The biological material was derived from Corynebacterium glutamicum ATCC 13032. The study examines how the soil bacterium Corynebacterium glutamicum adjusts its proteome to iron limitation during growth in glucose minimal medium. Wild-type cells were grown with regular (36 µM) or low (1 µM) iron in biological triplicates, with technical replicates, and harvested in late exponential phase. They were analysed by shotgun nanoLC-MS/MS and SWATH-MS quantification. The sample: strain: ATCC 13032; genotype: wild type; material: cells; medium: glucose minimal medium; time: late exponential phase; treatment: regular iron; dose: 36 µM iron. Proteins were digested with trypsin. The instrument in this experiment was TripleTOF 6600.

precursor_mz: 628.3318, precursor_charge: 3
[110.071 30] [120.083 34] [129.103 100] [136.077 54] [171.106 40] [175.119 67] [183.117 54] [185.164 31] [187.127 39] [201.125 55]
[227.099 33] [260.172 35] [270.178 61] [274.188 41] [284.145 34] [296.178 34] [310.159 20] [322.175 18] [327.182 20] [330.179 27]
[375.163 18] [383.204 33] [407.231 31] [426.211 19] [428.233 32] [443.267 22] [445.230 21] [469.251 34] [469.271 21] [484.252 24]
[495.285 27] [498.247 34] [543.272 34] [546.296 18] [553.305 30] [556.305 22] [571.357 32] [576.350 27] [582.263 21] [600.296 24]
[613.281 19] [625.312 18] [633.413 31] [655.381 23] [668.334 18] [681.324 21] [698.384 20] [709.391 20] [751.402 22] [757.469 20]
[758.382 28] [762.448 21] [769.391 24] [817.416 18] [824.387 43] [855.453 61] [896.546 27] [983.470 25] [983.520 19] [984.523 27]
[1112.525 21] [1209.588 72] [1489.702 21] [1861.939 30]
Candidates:
- LGVIGAYPEGAPHAFEVR 90%
Mods: none
Molecular formula: C87H131N23O24
Calculated monoisotopic mass: 1881.9737 Da
Bonds covered: 7 of 17
Taxon: Corynebacterium glutamicum
Matched peaks:
- 110.071: imm. H
- 120.083: imm. F
- 136.077: imm. Y
- 175.119: y1
- 270.178: b3
- 274.188: y2
- 428.233: y7++
- 582.263: int(PHAFE)
- 758.382: y6
- 855.453: y7
- 983.520: y9
- 1209.588: y11